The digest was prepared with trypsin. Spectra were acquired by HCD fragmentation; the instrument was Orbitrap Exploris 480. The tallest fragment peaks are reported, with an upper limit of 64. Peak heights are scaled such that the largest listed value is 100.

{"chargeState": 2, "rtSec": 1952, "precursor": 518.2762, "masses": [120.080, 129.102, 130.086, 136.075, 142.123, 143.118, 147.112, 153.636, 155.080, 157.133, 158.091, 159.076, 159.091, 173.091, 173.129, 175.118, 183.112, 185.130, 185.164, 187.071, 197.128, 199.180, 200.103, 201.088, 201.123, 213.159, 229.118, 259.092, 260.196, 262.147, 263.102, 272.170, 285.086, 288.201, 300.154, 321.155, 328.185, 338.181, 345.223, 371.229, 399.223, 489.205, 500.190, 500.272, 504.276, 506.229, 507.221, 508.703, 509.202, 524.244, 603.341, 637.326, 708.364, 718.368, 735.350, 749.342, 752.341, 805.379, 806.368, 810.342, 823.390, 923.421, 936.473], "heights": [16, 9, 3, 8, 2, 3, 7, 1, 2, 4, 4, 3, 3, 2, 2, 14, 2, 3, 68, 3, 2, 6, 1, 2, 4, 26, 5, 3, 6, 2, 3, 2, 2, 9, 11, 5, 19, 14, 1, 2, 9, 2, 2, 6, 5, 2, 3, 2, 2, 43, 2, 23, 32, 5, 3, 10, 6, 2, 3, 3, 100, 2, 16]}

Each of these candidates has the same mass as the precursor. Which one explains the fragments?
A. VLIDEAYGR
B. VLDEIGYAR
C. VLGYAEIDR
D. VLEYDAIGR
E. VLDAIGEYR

Select E (VLDAIGEYR). Count the b and y ions that match: 4 for A, 6 for B, 5 for C, 5 for D and 10 for E.

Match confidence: 99%
What each peak is: 136.075 [immonium Y], 158.091 [y1-NH3], 159.076 [int DA-CO], 175.118 [y1], 185.164 [a2], 187.071 [int DA], 201.123 [int LD-CO], 213.159 [b2], 229.118 [int LD], 300.154 [int LDA], 321.155 [y2-NH3], 328.185 [b3], 338.181 [y2], 371.229 [a4], 399.223 [b4], 506.229 [y4-H2O], 507.221 [y4-NH3], 524.244 [y4], 637.326 [y5], 708.364 [y6], 805.379 [y7-H2O], 806.368 [y7-NH3], 823.390 [y7], 936.473 [y8]